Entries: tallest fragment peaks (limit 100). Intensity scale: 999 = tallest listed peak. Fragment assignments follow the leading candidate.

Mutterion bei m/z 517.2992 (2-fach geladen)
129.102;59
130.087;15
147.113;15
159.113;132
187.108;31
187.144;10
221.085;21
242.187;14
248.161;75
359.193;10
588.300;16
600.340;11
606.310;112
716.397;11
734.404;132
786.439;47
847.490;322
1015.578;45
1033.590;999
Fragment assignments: 147.11 is y1 +K, 248.16 is y2 +T, 606.31 is y5 +TQE, 734.40 is y6 +K, 847.49 is y7 +I, 187.11 is b2 +SV, 786.44 is b7, 129.10 is y1-18, 130.09 is y1-17, 359.19 is y3-18, 588.30 is y5-18, 716.40 is y6-18, 159.11 is a2, 1033.59 is p, 242.19 is internal IK
Peptide: SVIKTQETK
Confidence in the match: 99%
Elemental formula: C44H80N12O16
Monoisotopic mass: 1032.5815 Da
Matched intensity: 96%
Cleavages seen: 5 of 8
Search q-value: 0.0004
Taxon: Homo sapiens
Measured neutral mass: 1032.584 Da

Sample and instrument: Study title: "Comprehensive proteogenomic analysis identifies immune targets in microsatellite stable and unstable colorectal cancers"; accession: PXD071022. Origin (species): Homo sapiens. Sample conditions: material: primary tumor tissue (colon); clinical group: colorectal adenocarcinoma; extract: HLA class I peptides (W6/32 immunoprecipitation). Protease digestion: not performed. Spectra from Orbitrap Ascend.